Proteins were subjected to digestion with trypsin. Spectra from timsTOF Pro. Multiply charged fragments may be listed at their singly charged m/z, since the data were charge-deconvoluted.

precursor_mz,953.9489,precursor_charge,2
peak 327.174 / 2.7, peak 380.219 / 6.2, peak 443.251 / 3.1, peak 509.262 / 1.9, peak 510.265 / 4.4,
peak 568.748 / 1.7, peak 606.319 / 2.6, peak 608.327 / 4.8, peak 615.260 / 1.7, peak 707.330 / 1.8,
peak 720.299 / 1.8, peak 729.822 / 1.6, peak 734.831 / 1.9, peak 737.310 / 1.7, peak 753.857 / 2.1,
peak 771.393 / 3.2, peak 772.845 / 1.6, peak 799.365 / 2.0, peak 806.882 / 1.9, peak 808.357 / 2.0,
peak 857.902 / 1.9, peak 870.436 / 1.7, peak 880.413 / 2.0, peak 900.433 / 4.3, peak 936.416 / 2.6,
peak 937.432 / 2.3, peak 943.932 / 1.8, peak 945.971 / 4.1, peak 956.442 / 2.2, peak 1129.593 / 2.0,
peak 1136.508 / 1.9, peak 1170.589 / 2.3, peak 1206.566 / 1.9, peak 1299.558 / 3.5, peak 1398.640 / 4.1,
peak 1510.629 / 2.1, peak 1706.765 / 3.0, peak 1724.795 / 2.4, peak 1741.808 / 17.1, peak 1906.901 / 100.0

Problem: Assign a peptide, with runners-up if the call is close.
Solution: GHQDVEAAQAEYVEK[hydroxyisobutyryl]F (prob. 90%)

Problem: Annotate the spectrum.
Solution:
  380.219 y2
  443.251 int VEK[hydroxyisobutyryl]
  509.262 y3
  568.748 b11²⁺
  608.327 y4
  720.299 b7-NH3
  737.310 b7
  771.393 y5
  808.357 b8
  900.433 y6
  936.416 b9
  1136.508 b11
  1299.558 b12
  1398.640 b13
  1510.629 b14-NH3
  1724.795 b15-NH3
  1741.808 b15

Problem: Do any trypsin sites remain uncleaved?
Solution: Zero missed sites.

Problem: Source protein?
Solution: Propionyl-CoA carboxylase beta chain, mitochondrial (Pccb, Q99MN9), residues 477 to 492.

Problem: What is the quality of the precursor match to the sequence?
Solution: m/z calculated: 953.9445. Resulting error: +4.6 ppm.